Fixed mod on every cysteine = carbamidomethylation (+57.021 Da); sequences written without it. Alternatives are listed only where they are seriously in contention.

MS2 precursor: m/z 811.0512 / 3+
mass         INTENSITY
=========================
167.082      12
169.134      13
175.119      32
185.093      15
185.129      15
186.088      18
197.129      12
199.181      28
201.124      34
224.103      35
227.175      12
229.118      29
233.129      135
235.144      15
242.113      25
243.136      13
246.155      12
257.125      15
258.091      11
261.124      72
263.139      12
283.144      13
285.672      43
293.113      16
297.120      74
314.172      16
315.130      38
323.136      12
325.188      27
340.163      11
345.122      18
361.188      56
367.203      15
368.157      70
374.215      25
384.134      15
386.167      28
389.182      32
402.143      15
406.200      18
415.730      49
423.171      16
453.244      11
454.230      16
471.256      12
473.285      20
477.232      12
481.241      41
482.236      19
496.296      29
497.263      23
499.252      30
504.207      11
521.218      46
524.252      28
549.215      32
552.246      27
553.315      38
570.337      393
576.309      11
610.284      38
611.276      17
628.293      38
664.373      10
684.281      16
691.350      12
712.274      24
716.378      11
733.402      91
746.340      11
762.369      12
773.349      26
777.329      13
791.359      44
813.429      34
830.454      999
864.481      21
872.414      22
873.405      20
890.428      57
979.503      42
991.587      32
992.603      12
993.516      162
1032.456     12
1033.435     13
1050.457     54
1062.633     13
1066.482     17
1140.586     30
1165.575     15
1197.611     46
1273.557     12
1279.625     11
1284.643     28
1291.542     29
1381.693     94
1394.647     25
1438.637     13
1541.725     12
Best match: EGQALEYVCPSGFYPYPVQAR (prob. 99%)
PTMs: only the fixed ones; Precursor error: +0.1 ppm; Explained intensity: 82%; Bonds covered: 18 of 20; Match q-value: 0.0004; From protein: Complement factor B (CFB, A0A452SH51)
Peak identities: y7 = 830.454 | y5 = 570.337 | y8 = 993.516 | int(YP-CO) = 233.129 | y12 = 1381.693 | y6 = 733.402 | b3-H2O = 297.120 | int(YP) = 261.124 | b4-H2O = 368.157 | b8 = 890.428 | b9 = 1050.457 | y7^2+ = 415.730 | y10 = 1197.611 | b7 = 791.359 | y5^2+ = 285.672 | b5-H2O = 481.241 | b6 = 628.293 | b6-H2O = 610.284 | b3 = 315.130 | y5-NH3 = 553.315 | int(PSG-H2O) = 224.103 | y7-NH3 = 813.429 | y1 = 175.119 | int(PSGF) = 389.182 | y9 = 1140.586 | b5 = 499.252 | b4 = 386.167 | y11 = 1284.643 | int(PSGFY) = 552.246 | int(PVQ) = 325.188 | b7-H2O = 773.349 | y3 = 374.215 | int(PSG) = 242.113 | y8^2+ = 497.263 | b8-H2O = 872.414 | y4 = 473.285 | b8-NH3 = 873.405 | int(GQ) = 186.088 | int(CPS) = 345.122 | int(LEY) = 406.200 | int(YVC) = 423.171 | int(EY) = 293.113 | int(ALE) = 314.172 | int(GQA) = 257.125 | int(AL) = 185.129 | int(YV-CO) = 235.144 | int(CPSG) = 402.143 | int(PS) = 185.093 | y6^2+ = 367.203 | b13 = 1438.637 | int(PV-CO) = 169.134 | int(LE) = 243.136 | b9-NH3 = 1033.435 | b9-H2O = 1032.456 | b12-H2O = 1273.557 | y2 = 246.155 | int(PV) = 197.129 | int(YV) = 263.139 | a5 = 471.256 | y12^2+ = 691.350 | int(PS-H2O) = 167.082 | int(ALEY) = 477.232 | y13 = 1541.725 | y6-NH3 = 716.378 | int(CP) = 258.091

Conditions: Organism: Ursus arctos arctos. Plasma proteomics of wild subadult Scandinavian brown bears sampled during hibernation (winter) and in the active state (summer). Paired winter and summer samples from the same bears allow identification of proteins linked to hibernation physiology. Experimental condition: material: blood plasma (EDTA); extract: 50K MWCO filter permeate. Digestion protease: trypsin. Precursors were fragmented using HCD; instrument: Q Exactive HF.